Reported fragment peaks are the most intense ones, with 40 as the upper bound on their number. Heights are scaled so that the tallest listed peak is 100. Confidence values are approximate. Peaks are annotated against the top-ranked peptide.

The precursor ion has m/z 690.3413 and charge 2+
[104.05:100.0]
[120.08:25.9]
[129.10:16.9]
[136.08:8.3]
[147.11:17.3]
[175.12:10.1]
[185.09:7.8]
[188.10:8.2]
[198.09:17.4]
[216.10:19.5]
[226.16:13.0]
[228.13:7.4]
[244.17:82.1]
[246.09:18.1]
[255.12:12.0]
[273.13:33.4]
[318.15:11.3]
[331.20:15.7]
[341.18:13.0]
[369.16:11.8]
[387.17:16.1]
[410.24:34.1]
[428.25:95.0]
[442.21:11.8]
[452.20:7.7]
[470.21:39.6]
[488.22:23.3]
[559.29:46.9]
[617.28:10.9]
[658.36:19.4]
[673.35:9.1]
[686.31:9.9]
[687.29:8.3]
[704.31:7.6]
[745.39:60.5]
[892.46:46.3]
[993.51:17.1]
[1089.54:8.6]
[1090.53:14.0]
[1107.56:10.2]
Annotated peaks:
mz,ion
147.11,y_1+
244.17,y_2+
331.20,y_3+
428.25,y_4+
559.29,y_5+
658.36,y_6+
745.39,y_7+
892.46,y_8+
993.51,y_9+
1107.56,y_10+
273.13,b_2+
387.17,b_3+
488.22,b_4+
129.10,y_1-H2O+
226.16,y_2-H2O+
410.24,y_4-H2O+
1089.54,y_10-H2O+
1090.53,y_10-NH3+
255.12,b_2-H2O+
369.16,b_3-H2O+
470.21,b_4-H2O+
617.28,b_5-H2O+
704.31,b_6-H2O+
185.09,PS internal
188.10,NT-CO internal
198.09,NT-H2O internal
216.10,NT internal
246.09,MN internal
104.05,M immonium
120.08,F immonium
Proposed sequence: [+27.9949]-IMNTFSVMPSPK
Estimated probability: 85%
Runners-up: anything else (15%)
Formula: C61H98N14O18S2
Calculated mass: 1378.6625 Da
Error: +4.0 ppm
Intensity explained: 90%
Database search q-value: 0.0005
Measured neutral mass: 1378.668 Da
Stretches of unproven order: I1-M2

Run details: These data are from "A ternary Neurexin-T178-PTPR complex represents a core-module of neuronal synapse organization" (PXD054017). Organisms in this study: Mus musculus and Rattus norvegicus. Protease for the digest: trypsin. Precursors were fragmented using HCD.